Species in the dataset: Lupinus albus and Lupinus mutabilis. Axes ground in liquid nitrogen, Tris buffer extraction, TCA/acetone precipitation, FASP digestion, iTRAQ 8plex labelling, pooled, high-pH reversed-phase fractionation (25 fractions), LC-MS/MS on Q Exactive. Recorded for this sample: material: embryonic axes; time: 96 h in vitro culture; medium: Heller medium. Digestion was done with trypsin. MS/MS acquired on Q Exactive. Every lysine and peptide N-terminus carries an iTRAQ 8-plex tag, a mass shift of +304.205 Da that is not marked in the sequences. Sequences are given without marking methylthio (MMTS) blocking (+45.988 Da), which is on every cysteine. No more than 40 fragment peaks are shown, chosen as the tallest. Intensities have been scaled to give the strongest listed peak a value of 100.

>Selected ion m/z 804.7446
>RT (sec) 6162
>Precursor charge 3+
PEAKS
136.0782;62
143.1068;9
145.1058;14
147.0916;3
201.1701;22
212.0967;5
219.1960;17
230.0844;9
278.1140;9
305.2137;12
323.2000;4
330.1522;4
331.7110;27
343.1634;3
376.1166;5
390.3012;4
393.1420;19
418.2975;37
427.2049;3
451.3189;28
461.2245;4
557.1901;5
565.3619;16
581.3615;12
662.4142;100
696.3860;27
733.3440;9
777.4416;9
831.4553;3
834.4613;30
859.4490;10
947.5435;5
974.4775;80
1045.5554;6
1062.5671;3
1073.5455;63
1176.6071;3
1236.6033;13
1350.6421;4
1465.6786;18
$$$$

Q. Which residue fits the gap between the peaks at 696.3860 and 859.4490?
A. With a residue mass of 163.0633, tyrosine (Y) matches the gap of 163.0630.

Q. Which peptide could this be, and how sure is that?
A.
- IYDYDVYNDLGNPDK: 99%

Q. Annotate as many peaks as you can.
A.
m/z 451.3189: y1
m/z 777.4416: y4
m/z 834.4613: y5
m/z 947.5435: y6
m/z 1062.5671: y7
m/z 1176.6071: y8
m/z 418.2975: b1
m/z 581.3615: b2
m/z 696.3860: b3
m/z 859.4490: b4
m/z 974.4775: b5
m/z 1073.5455: b6
m/z 1236.6033: b7
m/z 1350.6421: b8
m/z 1465.6786: b9
m/z 323.2000: y3-H2O^2
m/z 1045.5554: y7-NH3
m/z 390.3012: a1
m/z 831.4553: a4
m/z 278.1140: internal YN
m/z 343.1634: internal NDL
m/z 393.1420: internal YND
m/z 557.1901: internal YDYD
m/z 136.0782: Y immonium
m/z 305.2137: cleaved tag

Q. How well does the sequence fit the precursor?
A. Calculation gives m/z 804.7442, hence an error of +0.6 ppm.

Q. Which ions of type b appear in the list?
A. b1, b2, b3, b4, b5, b6, b7, b8 and b9.

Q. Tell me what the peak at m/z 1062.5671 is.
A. m/z 1062.5671 is y7: the last 7 residues (DLGNPDK), charge 1+.